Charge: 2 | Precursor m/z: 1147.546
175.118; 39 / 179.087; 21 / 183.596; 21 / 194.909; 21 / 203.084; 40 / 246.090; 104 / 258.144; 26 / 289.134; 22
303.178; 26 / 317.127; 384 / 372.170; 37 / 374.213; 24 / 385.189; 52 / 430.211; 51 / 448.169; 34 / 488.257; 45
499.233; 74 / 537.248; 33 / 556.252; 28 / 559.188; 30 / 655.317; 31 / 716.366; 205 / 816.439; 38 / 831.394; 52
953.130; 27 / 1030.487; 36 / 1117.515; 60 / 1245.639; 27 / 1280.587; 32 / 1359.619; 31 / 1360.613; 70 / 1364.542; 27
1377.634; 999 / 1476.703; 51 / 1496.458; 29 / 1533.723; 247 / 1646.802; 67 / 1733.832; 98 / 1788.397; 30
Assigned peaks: y1 +R 175.118; y2 +Q 303.178; y3 +A 374.213; y4 +N 488.257; y6 +VE 716.366; y7 +D 831.394; y9 +AQ 1030.487; y10 +S 1117.515; y11 +Y 1280.587; y12 +P 1377.634; y13 +V 1476.703; y14 +G 1533.723; y15 +L 1646.802; y16 +S 1733.832; b2 +MN 246.090; b3 +A 317.127; b4 +M 448.169; y12-H2O 1359.619; y12-NH3 1360.613; a3 289.134; internal-AM 203.084; internal-SLG 258.144; internal-NAMI 430.211
Best match: MNAMISLGVPYSAQDVENAQR, probability 99%
PTMs: none | Elemental formula: C96H156N28O33S2 | Intensity explained: 84% | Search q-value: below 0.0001 | Protein: cytochrome-c oxidase (Fjoh_2537, A5FGW0) | Position in protein: 642-662 | Taxon: Flavobacterium johnsoniae | Observed mass: 2293.077 Da

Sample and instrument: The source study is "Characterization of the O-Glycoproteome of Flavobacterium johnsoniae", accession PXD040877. The sample was prepared from Flavobacterium johnsoniae UW101. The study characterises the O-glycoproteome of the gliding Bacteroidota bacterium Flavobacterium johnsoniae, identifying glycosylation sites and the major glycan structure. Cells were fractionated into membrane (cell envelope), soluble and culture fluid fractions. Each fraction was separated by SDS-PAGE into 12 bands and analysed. Sample details: strain: UW101; extract: SDS-PAGE gel bands, trypsin digest. Protease: trypsin. Spectra from Orbitrap Fusion Lumos.